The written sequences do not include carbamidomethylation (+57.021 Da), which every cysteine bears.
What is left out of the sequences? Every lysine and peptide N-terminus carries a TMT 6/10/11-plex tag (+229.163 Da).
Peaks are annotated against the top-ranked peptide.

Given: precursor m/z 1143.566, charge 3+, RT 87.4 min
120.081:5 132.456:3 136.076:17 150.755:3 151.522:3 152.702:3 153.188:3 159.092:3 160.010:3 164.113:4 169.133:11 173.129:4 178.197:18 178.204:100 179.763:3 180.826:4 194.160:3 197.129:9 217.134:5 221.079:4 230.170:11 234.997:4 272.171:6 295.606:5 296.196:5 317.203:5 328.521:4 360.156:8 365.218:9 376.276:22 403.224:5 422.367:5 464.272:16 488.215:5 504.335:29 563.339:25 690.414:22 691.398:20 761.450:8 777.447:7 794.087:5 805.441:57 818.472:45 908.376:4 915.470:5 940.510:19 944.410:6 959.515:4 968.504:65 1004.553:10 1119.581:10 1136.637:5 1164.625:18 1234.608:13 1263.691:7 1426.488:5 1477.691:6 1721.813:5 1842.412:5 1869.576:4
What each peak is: 376.276 [y1], 504.335 [y2], 690.414 [y3], 761.450 [y4], 818.472 [y5], 1004.553 [y6], 1119.581 [y7], 1234.608 [y8], 1477.691 [y10], 1721.813 [y12], 317.203 [b1], 464.272 [b2], 563.339 [b3], 691.398 [b4], 805.441 [b5], 968.504 [b6], 1164.625 [b8], 1263.691 [b9], 777.447 [a5], 940.510 [a6], 1136.637 [a8], 169.133 [internal PV-CO], 197.129 [internal PV], 296.196 [internal PVV], 360.156 [internal DPF], 488.215 [internal PFDQ], 120.081 [imm(F)], 136.076 [imm(Y)], 159.092 [imm(W)], 230.170 [tag ion]
Likeliest peptide: SFVQNYPVVSIEDPFDQDDWGAWQK
Chance of being right: 0.99
Mods: only the fixed ones; Calculated monoisotopic mass: 3427.6767 Da; Share of listed intensity explained: 67%; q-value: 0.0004; Protein match: Alpha-enolase (Eno1, P17182); Protein's organism: Mus musculus; Observed mass: 3427.676 Da; Order not shown by the fragments: P7-V8, S10-D13, P14-F15, D16-Q17

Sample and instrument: Sampled organism(s): Mus musculus. Conditions of this sample: run type: fraction series; material: liver; genotype: Hlcs floxed; time: 24 h fasted; tmt mix: eGFP-injected control and iCre-injected Hlcs liver knockout; fraction: 5. Cleaved with trypsin. How were the spectra acquired? On Orbitrap Fusion Lumos, using HCD.